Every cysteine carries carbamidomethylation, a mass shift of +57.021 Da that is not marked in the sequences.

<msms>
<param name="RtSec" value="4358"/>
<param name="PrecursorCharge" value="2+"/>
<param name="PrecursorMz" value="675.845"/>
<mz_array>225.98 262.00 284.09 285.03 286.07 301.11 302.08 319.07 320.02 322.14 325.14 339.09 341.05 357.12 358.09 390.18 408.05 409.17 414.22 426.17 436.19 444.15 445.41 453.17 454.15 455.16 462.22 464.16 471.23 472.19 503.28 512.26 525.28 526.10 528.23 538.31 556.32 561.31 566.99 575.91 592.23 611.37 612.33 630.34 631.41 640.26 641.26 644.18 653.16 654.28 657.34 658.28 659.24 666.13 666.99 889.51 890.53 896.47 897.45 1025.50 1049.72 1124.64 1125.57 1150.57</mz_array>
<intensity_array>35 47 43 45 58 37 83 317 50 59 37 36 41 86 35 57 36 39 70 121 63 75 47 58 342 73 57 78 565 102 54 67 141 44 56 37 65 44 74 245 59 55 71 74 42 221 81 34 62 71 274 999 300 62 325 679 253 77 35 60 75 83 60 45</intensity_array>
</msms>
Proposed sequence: SLTCPISQAAFR 99%
Modifications: only the fixed ones | Molecular formula: C58H95N17O18S | Monoisotopic mass: 1349.6762 Da | Explained intensity: 29% | Protein: Bacillithiol system protein YtxJ (HNR31_000591, A0A7V9Z4G6) | Location: 28-39 | Protein's organism: Thermaerobacillus caldiproteolyticus | Measured neutral mass: 1349.675 Da | Cleavage: one end was not made by the enzyme | Order not fixed by the main ion series: S1-L2, P5-S7, F11-R12
Peak labels: 284.09 is b3-H2O; 302.08 is b3; 322.14 is y2; 444.15 is b4-H2O; 462.22 is b4; 464.16 is y4; 525.28 is y9++; 575.91 is y10++; 592.23 is y5; 654.28 is b6-H2O; 666.99 is precursor-H2O++; 889.51 is y8; 890.53 is y8 M+1; 1150.57 is y10

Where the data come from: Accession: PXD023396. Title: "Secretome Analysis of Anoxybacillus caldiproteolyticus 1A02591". The sample under study is from Thermaerobacillus caldiproteolyticus. The sample: strain: 1A02591; material: culture supernatant (secretome); medium: casein medium (0.3% casein, 0.2% yeast extract, artificial seawater, pH 7.5); time: 12 h growth at 55°C; extract: TCA/acetone precipitated proteins, trypsin digest; genome: JAEILW000000000. Protein digestion was performed with trypsin. MS2 spectra: CID, acquired on LTQ Orbitrap Elite. Fragments were measured at unit resolution, so match them within 0.5 m/z.